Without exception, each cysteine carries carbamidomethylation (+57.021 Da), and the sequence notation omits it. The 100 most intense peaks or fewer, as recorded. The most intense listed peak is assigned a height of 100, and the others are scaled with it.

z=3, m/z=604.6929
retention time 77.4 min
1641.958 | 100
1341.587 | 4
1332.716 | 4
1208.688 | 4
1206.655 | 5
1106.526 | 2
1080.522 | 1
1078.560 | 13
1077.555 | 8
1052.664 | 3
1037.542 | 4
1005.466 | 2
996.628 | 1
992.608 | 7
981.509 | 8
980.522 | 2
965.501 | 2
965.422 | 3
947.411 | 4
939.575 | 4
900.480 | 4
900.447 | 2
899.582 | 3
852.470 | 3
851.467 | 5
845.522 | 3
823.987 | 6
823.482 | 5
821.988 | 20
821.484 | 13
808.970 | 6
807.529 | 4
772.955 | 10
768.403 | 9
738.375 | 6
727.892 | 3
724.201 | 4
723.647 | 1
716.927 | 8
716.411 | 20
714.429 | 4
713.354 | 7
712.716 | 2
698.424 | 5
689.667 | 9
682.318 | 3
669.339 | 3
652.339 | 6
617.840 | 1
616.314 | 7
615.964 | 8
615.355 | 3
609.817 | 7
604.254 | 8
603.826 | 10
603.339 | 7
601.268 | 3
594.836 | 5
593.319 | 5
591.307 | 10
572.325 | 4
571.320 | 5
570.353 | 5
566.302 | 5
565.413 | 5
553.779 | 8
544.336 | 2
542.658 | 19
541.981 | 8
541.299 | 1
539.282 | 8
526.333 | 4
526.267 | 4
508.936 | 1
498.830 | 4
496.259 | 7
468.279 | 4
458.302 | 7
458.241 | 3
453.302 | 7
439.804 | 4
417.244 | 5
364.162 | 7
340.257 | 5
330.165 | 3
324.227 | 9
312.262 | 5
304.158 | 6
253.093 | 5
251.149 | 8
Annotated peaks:
* 304.16 = y2
* 417.24 = y3
* 591.31 = y5
* 738.38 = y6
* 851.47 = y7
* 980.52 = y8
* 1077.56 = y9
* 539.28 = y9^2
* 716.41 = y12^2
* 772.96 = y13^2
* 1641.96 = y14
* 821.48 = y14^2
* 698.42 = b13^2
* 324.23 = PLL internal
* 330.17 = SLE internal
* 340.26 = LLL internal
* 468.28 = LKPE internal
* 821.99 = y14^2+i
* 852.47 = y7+i
ID: AVPLLLKPELFSSLER - confident
Modified residues: none
Calculated mass: 1811.0557 Da
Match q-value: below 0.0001
Protein's organism: Flavobacterium johnsoniae
Neutral mass: 1811.057 Da
Stretches of unproven order: A1-V2, L5-K7, E15-R16

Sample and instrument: organism=Flavobacterium johnsoniae. Sample details: medium: CYE medium. enzyme=trypsin. The mass spectrometer used for acquisition was timsTOF Pro.